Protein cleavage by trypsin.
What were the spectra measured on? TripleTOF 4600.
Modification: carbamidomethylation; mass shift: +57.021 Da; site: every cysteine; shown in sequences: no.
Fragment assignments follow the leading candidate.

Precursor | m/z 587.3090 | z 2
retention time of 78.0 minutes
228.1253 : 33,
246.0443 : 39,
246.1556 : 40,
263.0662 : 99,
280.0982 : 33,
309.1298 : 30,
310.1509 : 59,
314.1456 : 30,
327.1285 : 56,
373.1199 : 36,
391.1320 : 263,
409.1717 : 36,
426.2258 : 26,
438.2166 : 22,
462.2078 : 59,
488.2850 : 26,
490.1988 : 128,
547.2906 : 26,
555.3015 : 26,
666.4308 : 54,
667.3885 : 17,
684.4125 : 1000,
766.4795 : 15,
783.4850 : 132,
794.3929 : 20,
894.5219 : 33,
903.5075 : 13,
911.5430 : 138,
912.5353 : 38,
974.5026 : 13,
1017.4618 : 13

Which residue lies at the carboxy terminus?
Arginine [R].

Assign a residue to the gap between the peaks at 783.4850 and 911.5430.
A difference of 128.0580 is observed; it matches glutamine (Q), residue mass 128.0586.

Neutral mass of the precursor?
Take the m/z, subtract 1.00728, multiply what remains by 2, and you get 1172.603 Da.

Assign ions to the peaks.
ion	m/z
y2	246.16
y4	488.29
y6	684.41
y7	783.49
y8	911.54
b2	263.07
b3	391.13
b4	490.20
y6-NH3	667.39
y8-NH3	894.52
b3-H2O	373.12
a4	462.21
p-CH4SO^2+	555.30

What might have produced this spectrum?
DM[+15.9949]QVPVLEAR (near certain, 99%)

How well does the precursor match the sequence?
The error is +14.9 ppm, given a calculated m/z of 587.3003.

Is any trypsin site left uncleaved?
No, none.